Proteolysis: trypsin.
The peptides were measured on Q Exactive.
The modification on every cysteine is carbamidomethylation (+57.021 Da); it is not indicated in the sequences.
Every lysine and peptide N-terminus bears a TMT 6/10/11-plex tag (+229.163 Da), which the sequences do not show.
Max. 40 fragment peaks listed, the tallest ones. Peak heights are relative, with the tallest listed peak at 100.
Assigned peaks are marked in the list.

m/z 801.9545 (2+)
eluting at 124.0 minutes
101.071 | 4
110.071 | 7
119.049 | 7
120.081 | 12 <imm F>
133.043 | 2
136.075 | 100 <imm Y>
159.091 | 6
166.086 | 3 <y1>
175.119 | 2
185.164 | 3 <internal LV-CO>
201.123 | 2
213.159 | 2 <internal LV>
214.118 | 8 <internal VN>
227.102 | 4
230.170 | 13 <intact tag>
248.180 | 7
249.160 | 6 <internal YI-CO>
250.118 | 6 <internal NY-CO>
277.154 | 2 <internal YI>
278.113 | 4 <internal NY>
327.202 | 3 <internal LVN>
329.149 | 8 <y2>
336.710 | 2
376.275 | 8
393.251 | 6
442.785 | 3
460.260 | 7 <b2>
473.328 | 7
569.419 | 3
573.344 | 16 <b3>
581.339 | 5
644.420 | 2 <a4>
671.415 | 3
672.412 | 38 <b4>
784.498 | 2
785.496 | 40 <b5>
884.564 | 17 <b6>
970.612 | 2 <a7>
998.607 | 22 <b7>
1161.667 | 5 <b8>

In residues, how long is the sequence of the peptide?
Length: 11 residues.

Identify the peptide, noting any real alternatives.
{"TELVLVNYIYF": "99%"}